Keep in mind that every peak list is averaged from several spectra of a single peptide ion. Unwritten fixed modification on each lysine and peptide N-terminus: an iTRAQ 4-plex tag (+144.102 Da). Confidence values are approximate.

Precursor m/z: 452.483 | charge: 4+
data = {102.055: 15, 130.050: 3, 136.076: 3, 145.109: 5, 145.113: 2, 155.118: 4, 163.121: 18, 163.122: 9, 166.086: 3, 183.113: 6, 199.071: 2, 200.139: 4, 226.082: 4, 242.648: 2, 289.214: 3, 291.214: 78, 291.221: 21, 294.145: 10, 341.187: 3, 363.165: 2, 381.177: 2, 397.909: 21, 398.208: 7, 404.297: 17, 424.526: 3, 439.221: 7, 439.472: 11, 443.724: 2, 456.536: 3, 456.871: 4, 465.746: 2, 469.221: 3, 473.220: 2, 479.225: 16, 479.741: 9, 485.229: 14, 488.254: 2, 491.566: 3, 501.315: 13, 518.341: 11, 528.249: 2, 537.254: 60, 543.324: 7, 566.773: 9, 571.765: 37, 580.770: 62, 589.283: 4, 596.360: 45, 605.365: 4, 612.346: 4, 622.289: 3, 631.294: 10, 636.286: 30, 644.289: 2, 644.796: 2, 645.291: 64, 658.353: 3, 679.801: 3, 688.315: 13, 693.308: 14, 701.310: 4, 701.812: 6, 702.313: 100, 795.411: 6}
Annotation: y1 at 291.214, y2 at 404.297, y3 at 518.341, b4 at 543.324, b5 at 658.353, b6 at 795.411, b6^2 at 398.208, b7^2 at 479.741, b8^2 at 537.254, b9^2 at 580.770, b10^2 at 645.291, b11^2 at 702.313, y3-NH3 at 501.315, y8-NH3^2 at 566.773, b8-H2O^2 at 528.249, b9-H2O^2 at 571.765, b10-H2O^2 at 636.286, b11-H2O^2 at 693.308, imm E at 102.055, imm Y at 136.076, intact tag at 145.109
Ranking:
#1 LIGDDHYDSENIK (0.99)
PTMs: only the fixed ones
Chemical formula: C73[13C]6H123N19[15N]2O27
Bonds covered: 9 of 12
Residues the ladder does not order: L1-D4

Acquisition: The sample was taken from Plasmodium falciparum. The technique used to fragment the peptides was HCD.